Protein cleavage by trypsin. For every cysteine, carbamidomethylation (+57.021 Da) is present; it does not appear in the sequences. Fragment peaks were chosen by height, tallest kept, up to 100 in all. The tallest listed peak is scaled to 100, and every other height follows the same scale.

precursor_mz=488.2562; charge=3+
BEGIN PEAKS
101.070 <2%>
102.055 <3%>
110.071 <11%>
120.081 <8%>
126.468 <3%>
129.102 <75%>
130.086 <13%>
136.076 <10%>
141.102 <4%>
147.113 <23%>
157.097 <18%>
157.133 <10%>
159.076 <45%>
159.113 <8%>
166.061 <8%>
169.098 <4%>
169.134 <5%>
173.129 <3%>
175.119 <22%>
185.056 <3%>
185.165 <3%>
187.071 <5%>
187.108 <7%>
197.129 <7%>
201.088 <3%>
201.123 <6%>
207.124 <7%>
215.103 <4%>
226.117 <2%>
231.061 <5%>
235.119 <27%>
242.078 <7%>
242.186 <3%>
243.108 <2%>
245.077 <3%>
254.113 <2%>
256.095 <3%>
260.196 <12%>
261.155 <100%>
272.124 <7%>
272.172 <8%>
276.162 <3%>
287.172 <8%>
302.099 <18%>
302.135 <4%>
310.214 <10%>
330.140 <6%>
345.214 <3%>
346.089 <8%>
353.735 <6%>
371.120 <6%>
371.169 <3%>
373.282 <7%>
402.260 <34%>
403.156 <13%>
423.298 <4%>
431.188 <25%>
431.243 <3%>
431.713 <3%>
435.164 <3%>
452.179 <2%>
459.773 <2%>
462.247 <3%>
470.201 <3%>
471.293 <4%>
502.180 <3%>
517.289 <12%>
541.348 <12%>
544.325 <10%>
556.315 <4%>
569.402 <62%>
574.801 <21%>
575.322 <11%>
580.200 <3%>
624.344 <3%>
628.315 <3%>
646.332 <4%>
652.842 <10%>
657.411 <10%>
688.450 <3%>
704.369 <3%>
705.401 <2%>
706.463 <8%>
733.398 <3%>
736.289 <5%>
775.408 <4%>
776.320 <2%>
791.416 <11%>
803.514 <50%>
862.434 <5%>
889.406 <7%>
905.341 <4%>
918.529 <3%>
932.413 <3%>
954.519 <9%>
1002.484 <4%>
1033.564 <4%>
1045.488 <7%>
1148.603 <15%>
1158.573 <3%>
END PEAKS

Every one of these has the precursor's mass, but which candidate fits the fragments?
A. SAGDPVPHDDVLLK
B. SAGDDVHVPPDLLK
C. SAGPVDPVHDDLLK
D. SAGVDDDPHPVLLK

The peptide is SAGVDDDPHPVLLK (D).

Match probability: 99%
Ion assignments:
y1: 147.113
y2: 260.196
y3: 373.282
y5: 569.402
y6: 706.463
y6²⁺: 353.735
y7: 803.514
y7²⁺: 402.260
y8: 918.529
y8²⁺: 459.773
y9: 1033.564
y9²⁺: 517.289
y10: 1148.603
y10²⁺: 574.801
y11²⁺: 624.344
y12²⁺: 652.842
b2: 159.076
y1-H2O: 129.102
y1-NH3: 130.086
y2-H2O: 242.186
y6-NH3²⁺: 345.214
GVD internal: 272.124
PVL internal: 310.214
DDD internal: 346.089
PVLL internal: 423.298
PHPV internal: 431.243
PHPVL internal: 544.325
PHPVLL internal: 657.411
immonium H: 110.071